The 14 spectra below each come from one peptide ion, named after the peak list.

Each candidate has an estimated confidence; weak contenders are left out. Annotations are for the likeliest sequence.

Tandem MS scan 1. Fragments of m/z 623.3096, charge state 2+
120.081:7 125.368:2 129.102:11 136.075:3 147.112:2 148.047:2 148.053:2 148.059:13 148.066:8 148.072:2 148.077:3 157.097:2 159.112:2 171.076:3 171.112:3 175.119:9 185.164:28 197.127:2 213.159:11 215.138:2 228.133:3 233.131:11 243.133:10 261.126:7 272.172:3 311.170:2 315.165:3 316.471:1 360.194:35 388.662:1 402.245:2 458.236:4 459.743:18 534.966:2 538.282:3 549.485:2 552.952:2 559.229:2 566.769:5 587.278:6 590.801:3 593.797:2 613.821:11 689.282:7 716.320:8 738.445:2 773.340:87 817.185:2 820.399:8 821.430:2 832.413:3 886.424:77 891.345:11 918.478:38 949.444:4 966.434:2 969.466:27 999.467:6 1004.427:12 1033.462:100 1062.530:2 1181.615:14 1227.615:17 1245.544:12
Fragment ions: 175.119 y1, 272.172 y2, 458.236 y4, 587.278 y5, 716.320 y6, 773.340 y7, 886.424 y8, 1033.462 y9, 566.769 y10^2, 213.159 b2, 360.194 b3, 969.466 y9-CH4SO, 185.164 a2, 171.112 internal LG, 233.131 internal M(ox)L-CO, 261.126 internal M(ox)L
Candidates, best first:
* LVM(ox)LGEEEGPR (99%)
Molecular formula: C52H88N14O19S

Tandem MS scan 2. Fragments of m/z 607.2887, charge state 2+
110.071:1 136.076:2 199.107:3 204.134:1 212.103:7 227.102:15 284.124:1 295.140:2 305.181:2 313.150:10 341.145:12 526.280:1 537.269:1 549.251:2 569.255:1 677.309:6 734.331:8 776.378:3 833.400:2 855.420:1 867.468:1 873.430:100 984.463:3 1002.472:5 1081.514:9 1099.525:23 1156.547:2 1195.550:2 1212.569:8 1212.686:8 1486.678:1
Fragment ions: 204.134 y2, 305.181 y3, 549.251 y5, 677.309 y6, 776.378 y7, 873.430 y8, 1002.472 y9, 1099.525 y10, 1156.547 y11, 212.103 b3, 341.145 b4, 537.269 b6, 855.420 y8-H2O, 984.463 y9-H2O, 1081.514 y10-H2O, 313.150 a4, 199.107 internal PE-CO, 227.102 internal PE, 284.124 internal GPE, 569.255 internal PVQDE
Candidates, best first:
* GGPEPVQDETGK (99%)
Molecular formula: C50H80N14O21

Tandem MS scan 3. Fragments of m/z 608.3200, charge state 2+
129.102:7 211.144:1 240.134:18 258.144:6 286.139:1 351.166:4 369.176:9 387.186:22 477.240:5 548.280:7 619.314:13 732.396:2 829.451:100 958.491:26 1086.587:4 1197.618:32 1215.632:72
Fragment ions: 477.240 y4, 548.280 y5, 619.314 y6, 732.396 y7, 829.451 y8, 958.491 y9, 1086.587 y10, 258.144 b2, 387.186 b3, 240.134 b2-H2O, 369.176 b3-H2O, 1215.632 parent, 211.144 internal PI
Candidates, best first:
* EKEPIAASTNR (99%)
Molecular formula: C50H86N16O19

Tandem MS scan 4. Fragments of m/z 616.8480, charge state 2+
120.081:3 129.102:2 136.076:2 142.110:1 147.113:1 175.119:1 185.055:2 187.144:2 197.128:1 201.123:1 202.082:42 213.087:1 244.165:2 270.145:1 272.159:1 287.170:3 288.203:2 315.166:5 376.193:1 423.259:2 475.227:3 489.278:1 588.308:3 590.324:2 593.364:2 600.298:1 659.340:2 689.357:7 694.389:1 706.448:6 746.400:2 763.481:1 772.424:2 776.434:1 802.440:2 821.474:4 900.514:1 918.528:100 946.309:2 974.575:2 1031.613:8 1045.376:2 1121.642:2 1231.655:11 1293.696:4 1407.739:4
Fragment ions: 147.113 y1, 423.259 y3, 593.364 y5, 706.448 y6, 821.474 y7, 918.528 y8, 1031.613 y9, 202.082 b2, 315.166 b3, 129.102 y1-H2O, 900.514 y8-H2O, 185.055 b2-NH3, 287.170 a3, 213.087 internal PD, 659.340 internal PDLGIY, 136.076 imm(Y)
Candidates, best first:
* SNIPDLGIYLK (99%)
Molecular formula: C57H93N13O17

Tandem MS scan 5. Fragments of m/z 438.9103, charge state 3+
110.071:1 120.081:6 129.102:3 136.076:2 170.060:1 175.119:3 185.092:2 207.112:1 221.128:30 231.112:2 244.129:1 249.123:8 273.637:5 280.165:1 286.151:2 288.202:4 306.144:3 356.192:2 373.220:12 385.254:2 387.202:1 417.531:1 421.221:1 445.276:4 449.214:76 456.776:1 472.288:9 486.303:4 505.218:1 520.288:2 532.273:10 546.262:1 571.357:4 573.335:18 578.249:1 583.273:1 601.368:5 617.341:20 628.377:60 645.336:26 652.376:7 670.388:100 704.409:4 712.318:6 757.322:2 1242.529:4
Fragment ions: 175.119 y1, 373.220 y3, 486.303 y4, 573.335 y5, 670.388 y6, 286.151 b2, 449.214 b3, 546.262 b4, 273.637 b4^2, 645.336 b5, 520.288 b9^2, 356.192 y3-NH3, 652.376 y6-H2O, 421.221 a3, 617.341 a5, 185.092 internal PS, 136.076 imm(Y)
Candidates, best first:
* REYPVPSLPTR (99%)
Molecular formula: C59H95N17O17

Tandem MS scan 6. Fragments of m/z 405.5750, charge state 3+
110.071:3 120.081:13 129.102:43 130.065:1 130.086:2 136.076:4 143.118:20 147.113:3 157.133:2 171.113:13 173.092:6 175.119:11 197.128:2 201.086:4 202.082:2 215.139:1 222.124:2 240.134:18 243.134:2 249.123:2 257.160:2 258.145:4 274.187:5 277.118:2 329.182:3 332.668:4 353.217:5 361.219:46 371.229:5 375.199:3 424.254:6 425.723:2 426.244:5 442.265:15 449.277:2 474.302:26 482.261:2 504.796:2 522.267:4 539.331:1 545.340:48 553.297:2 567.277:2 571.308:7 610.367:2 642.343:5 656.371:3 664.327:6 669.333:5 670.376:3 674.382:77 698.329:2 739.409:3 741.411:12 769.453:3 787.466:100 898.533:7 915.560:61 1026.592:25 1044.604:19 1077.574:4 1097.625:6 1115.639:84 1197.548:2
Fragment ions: 175.119 y1, 274.187 y2, 361.219 y3, 474.302 y4, 545.340 y5, 674.382 y6, 787.466 y7, 915.560 y8, 1044.604 y9, 1115.639 y10, 171.113 b2, 670.376 b6, 741.411 b7, 257.160 y2-NH3, 656.371 y6-H2O, 329.182 y6-NH3^2, 769.453 y7-H2O, 898.533 y8-NH3, 449.277 y8-H2O^2, 1026.592 y9-H2O, 1097.625 y10-H2O, 143.118 a2, 173.092 internal AE-CO, 201.086 internal AE, 215.139 internal LE-CO, 240.134 internal EK-H2O, 243.134 internal LE, 258.145 internal EK, 353.217 internal EKL-H2O, 371.229 internal EKL, 442.265 internal AEKL
Candidates, best first:
* VAEKLEALSVR (99%)
Molecular formula: C53H95N15O17

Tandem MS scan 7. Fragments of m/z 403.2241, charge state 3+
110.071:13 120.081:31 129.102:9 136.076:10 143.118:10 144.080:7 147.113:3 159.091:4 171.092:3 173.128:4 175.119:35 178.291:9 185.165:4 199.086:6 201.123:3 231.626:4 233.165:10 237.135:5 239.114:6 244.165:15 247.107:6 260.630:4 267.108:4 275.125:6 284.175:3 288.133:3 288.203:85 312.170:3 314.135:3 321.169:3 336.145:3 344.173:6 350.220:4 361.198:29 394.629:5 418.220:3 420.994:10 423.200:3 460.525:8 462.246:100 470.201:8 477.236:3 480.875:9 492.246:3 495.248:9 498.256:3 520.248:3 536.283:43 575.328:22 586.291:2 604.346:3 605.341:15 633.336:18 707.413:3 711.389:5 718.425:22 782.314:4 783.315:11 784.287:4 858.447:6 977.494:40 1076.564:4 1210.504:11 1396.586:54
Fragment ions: 175.119 y1, 361.198 y2, 462.246 y3, 231.626 y3^2, 575.328 y4, 858.447 y7, 498.256 y8^2, 350.220 b3, 536.283 b5, 633.336 b6, 344.173 y2-NH3, 711.389 y6-H2O, 977.494 y8-H2O, 1076.564 y9-H2O, 185.165 a2, 605.341 a6, 237.135 internal VH, 239.114 internal HE-CO, 267.108 internal HE, 288.133 internal TW, 423.200 internal VHEG, 110.071 imm(H), 159.091 imm(W)
Candidates, best first:
* LVHEGPLTWR (99%)
Molecular formula: C56H86N16O14

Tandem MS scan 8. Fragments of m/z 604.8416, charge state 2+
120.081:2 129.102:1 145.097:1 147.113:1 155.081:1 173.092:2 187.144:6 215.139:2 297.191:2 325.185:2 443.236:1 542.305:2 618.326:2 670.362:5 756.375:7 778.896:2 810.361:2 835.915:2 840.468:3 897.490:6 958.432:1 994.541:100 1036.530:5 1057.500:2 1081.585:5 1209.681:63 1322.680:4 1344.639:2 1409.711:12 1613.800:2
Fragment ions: 443.236 y4, 542.305 y5, 670.362 y6, 840.468 y8, 897.490 y9, 994.541 y10, 215.139 b2, 187.144 a2, 155.081 internal PG, 325.185 internal LPGG
Candidates, best first:
* TLPGGIQVNGPR (99%)
Molecular formula: C52H89N17O16

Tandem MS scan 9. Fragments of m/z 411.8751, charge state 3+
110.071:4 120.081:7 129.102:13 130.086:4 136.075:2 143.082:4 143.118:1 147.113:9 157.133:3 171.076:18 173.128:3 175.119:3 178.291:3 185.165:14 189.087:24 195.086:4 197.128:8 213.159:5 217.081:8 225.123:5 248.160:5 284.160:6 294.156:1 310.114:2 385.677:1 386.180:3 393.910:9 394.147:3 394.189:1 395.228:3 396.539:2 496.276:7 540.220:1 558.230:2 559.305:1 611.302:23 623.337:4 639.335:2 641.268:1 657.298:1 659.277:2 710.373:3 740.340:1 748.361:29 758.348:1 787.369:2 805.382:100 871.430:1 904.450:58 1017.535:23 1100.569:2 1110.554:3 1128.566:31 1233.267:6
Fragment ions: 175.119 y1, 904.450 y7, 1017.535 y8, 217.081 b2, 871.430 b7, 1128.566 y9-H2O, 189.087 a2, 386.180 internal RND
Candidates, best first:
* SEIRNDRMGR (95%)
Molecular formula: C47H84N20O17S

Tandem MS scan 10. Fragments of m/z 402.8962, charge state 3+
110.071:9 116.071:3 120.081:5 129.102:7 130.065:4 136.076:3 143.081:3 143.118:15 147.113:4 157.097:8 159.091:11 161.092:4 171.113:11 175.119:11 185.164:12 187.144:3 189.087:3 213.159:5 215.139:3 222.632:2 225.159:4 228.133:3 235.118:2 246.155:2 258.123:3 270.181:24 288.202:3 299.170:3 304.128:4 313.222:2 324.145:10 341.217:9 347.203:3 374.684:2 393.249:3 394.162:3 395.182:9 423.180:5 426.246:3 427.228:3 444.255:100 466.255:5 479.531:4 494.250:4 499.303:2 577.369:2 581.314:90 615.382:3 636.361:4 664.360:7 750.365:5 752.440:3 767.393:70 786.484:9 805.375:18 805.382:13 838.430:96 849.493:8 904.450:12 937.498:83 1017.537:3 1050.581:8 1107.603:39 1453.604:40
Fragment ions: 175.119 y1, 246.155 y2, 347.203 y3, 444.255 y4, 222.632 y4^2, 581.314 y5, 767.393 y6, 838.430 y7, 937.498 y8, 1050.581 y9, 1107.603 y10, 157.097 b2, 270.181 b3, 426.246 y4-H2O, 427.228 y4-NH3, 750.365 y6-NH3, 129.102 a2, 143.118 internal GI-CO, 171.113 internal GI, 185.164 internal IV-CO, 213.159 internal IV, 235.118 internal HP, 258.123 internal AW, 324.145 internal WH, 341.217 internal GIVA, 395.182 internal AWH, 494.250 internal VAWH, 110.071 imm(H), 159.091 imm(W)
Candidates, best first:
* VGIVAWHPTAR (99%)
Molecular formula: C56H87N17O13

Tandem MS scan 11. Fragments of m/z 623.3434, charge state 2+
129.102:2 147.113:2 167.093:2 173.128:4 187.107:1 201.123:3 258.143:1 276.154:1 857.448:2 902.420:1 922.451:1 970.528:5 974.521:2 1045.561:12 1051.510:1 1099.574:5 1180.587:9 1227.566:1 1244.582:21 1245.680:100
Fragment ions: 147.113 y1, 276.154 y2, 974.521 y9, 1045.561 y10, 201.123 b2, 857.448 b9, 970.528 b10, 1099.574 b11, 129.102 y1-H2O, 258.143 y2-H2O, 173.128 a2, 1245.680 parent
Candidates, best first:
* TVASGGREVIEK (90%)
Molecular formula: C52H92N16O19

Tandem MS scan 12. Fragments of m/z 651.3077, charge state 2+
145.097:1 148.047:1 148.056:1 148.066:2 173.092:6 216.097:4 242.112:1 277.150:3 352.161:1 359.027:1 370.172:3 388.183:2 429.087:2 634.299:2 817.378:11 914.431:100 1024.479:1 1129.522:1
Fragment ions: 817.378 y8, 914.431 y9, 1129.522 y11, 173.092 b2, 388.183 b4, 1024.479 y10-H2O, 242.112 b3-H2O, 370.172 b4-H2O, 145.097 a2, 216.097 internal SQ
Candidates, best first:
* ATSQPPNSSEAGR (90%)
Molecular formula: C51H84N18O22

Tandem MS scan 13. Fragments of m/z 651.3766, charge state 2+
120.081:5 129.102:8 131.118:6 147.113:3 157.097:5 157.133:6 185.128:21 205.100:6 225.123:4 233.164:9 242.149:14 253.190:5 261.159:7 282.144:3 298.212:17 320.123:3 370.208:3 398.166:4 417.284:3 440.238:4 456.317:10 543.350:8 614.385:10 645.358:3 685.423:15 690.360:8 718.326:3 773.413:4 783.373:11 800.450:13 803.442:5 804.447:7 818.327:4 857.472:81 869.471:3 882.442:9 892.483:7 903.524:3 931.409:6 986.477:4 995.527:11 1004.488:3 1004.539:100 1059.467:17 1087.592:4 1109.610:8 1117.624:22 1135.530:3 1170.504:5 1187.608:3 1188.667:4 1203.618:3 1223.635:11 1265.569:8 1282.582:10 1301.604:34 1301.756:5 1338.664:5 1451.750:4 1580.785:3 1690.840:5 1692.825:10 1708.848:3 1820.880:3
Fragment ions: 147.113 y1, 456.317 y4, 543.350 y5, 614.385 y6, 685.423 y7, 800.450 y8, 857.472 y9, 1004.539 y10, 1117.624 y11, 1188.667 y12, 185.128 b2, 298.212 b3, 129.102 y1-H2O, 157.133 a2, 233.164 internal IF-CO, 261.159 internal IF, 320.123 internal FGD, 120.081 imm(F)
Candidates, best first:
* LAIFGDAASPLVK (99%)
Molecular formula: C61H100N14O17

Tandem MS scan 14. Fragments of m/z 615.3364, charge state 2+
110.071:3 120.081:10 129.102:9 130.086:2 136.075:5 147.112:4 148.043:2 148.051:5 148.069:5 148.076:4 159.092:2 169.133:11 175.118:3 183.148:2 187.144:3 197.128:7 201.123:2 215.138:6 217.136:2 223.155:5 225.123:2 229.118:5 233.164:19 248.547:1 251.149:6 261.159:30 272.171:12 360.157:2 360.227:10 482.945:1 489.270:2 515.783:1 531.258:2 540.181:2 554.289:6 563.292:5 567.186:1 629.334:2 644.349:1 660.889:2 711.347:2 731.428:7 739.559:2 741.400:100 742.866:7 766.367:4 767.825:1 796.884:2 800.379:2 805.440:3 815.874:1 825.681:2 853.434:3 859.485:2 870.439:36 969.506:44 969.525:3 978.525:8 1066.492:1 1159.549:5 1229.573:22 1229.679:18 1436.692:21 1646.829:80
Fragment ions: 175.118 y1, 531.258 y5, 644.349 y6, 741.400 y7, 870.439 y8, 969.506 y9, 261.159 b2, 360.227 b3, 489.270 b4, 233.164 a2, 201.123 internal VE-CO, 229.118 internal VE, 120.081 imm(F)
Candidates, best first:
* FLVEPLNQGGR (99%)
Molecular formula: C55H88N16O16

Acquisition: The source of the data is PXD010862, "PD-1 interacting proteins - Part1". The sample was sourced from Mus musculus. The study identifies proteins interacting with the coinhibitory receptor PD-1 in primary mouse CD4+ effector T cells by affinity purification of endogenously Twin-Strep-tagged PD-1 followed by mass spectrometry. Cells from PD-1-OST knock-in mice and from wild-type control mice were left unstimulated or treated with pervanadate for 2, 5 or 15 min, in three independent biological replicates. Short-term expanded CD4+ T cells were lysed in n-dodecyl-β-maltoside buffer. Affinity purification was on Strep-Tactin beads with D-biotin elution, then tryptic digestion. Analysis was on an Orbitrap Fusion Lumos using DDA HCD for the spectral library and SWATH-MS for quantification. The protein sample was treated with trypsin for digestion. MS used: Orbitrap Fusion Lumos. The peak lists were processed by MaxQuant, which moves fragments of known charge to their 1+ m/z.